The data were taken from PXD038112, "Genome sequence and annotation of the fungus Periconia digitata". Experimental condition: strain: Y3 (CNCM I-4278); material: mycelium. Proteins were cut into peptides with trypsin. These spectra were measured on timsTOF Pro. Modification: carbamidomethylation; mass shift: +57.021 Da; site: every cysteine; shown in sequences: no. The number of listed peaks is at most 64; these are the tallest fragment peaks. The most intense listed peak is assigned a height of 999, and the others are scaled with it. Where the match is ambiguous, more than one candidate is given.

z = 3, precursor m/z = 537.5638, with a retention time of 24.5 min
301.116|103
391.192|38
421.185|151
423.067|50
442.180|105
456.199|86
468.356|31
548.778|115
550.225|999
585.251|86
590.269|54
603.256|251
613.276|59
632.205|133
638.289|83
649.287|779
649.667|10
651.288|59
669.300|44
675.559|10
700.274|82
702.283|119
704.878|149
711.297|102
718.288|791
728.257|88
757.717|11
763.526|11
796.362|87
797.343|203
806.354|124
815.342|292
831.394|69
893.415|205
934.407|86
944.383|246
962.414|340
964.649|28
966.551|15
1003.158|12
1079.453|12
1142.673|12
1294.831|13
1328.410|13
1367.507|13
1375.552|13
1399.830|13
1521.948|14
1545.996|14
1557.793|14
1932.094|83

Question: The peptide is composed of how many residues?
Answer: 13 residues in total.

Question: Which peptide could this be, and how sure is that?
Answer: {"KDETEDPFVEMDR": "99%"}

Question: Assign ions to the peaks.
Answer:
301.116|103 [?]
391.192|38 [?]
421.185|151 [y3]
423.067|50 [?]
442.180|105 [?]
456.199|86 [?]
468.356|31 [?]
548.778|115 [?]
550.225|999 [y4]
585.251|86 [b5-H2O]
590.269|54 [?]
603.256|251 [b5]
613.276|59 [?]
632.205|133 [?]
638.289|83 [?]
649.287|779 [y5]
649.667|10 [?]
651.288|59 [?]
669.300|44 [?]
675.559|10 [?]
700.274|82 [b6-H2O]
702.283|119 [?]
704.878|149 [?]
711.297|102 [?]
718.288|791 [b6]
728.257|88 [?]
757.717|11 [?]
763.526|11 [?]
796.362|87 [y6]
797.343|203 [b7-H2O]
806.354|124 [?]
815.342|292 [b7]
831.394|69 [?]
893.415|205 [y7]
934.407|86 [a8]
944.383|246 [b8-H2O]
962.414|340 [b8]
964.649|28 [?]
966.551|15 [?]
1003.158|12 [?]
1079.453|12 [?]
1142.673|12 [?]
1294.831|13 [?]
1328.410|13 [?]
1367.507|13 [?]
1375.552|13 [?]
1399.830|13 [?]
1521.948|14 [?]
1545.996|14 [?]
1557.793|14 [?]
1932.094|83 [?]

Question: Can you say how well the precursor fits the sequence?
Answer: From the calculated m/z, 537.5716, an error of -14.5 ppm follows.